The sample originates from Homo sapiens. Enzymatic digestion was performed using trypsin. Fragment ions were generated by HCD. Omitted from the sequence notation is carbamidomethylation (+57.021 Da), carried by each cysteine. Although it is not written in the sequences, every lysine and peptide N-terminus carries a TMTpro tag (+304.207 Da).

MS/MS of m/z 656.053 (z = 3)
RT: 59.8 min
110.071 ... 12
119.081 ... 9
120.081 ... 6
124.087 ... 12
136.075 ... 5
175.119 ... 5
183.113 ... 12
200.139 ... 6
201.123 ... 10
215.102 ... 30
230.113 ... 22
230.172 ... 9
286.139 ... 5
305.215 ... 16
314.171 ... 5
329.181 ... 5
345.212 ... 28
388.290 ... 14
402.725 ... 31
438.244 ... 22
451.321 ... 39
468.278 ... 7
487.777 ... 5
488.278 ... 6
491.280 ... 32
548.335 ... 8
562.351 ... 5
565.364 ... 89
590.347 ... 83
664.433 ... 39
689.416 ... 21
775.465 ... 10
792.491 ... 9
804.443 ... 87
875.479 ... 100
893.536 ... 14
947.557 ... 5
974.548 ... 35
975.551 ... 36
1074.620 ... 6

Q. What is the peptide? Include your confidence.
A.
1. GEVVDAVVTQVNK | 0.99

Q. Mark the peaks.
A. 183.113 = VT-H2O internal; 201.123 = VT internal; 215.102 = VD internal; 230.113 = TQ internal; 286.139 = VDA internal; 305.215 = tag ion; 314.171 = VVD internal; 329.181 = VTQ internal; 451.321 = y1; 491.280 = b2; 548.335 = y2-NH3; 562.351 = a3; 565.364 = y2; 590.347 = b3; 664.433 = y3; 689.416 = b4; 775.465 = y4-NH3; 792.491 = y4; 804.443 = b5; 875.479 = b6; 893.536 = y5; 974.548 = b7; 975.551 = b7 M+1